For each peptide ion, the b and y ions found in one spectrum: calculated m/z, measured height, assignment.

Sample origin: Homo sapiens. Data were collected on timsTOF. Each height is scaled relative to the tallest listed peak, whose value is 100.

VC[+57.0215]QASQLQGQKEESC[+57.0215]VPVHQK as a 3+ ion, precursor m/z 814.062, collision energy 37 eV
260.106	77	b2
388.165	47	b3
412.230	10	y3
459.202	62	b4
477.745	68	y8^2+
542.266	54	y9^2+
546.234	86	b5
608.352	62	y5
679.330	35	b12^2+
707.420	61	y6
743.851	84	b13^2+
763.375	81	y13^2+
787.367	61	b14^2+
787.377	27	b7
827.404	100	y14^2+
883.946	53	y15^2+
915.435	86	b8
947.976	53	y16^2+
954.483	49	y8
991.492	42	y17^2+
1027.010	50	y18^2+
1083.507	71	b19^2+
1083.525	17	y9
1091.039	53	y19^2+
1171.055	47	y20^2+

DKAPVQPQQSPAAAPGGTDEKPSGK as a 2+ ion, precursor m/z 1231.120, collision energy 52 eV
388.219	45	y4
511.287	100	b5
516.314	76	y5
639.346	43	b6
645.357	75	y6
864.457	41	b8
1072.527	22	y11
1143.564	32	y12

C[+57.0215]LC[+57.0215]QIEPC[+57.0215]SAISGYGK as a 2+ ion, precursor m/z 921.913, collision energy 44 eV
204.134	50	y2
274.122	50	b2
367.198	45	y3
424.219	53	y4
434.153	94	b3
562.211	100	b4
624.335	56	y6
675.295	45	b5
804.338	66	b6
901.391	87	b7
1039.488	38	y10
1168.530	20	y11
1281.614	51	y12

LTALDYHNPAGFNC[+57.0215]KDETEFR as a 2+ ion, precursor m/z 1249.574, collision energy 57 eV
399.260	53	b4
681.320	85	y5
814.409	100	b7
928.452	84	b8
1096.542	100	b10
1570.695	85	y13

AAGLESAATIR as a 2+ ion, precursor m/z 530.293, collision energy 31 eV
200.103	99	b3
313.187	89	b4
389.251	31	y3
529.262	20	b6
531.325	46	y5
618.357	72	y6
747.400	100	y7
860.484	50	y8
917.505	48	y9

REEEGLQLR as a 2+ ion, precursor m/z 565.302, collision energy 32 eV
415.194	41	b3
416.262	40	y3
544.236	19	b4
586.367	34	y5
601.258	46	b5
714.342	100	b6
715.410	73	y6
842.400	56	b7
844.452	24	y7
955.484	16	b8
973.495	14	y8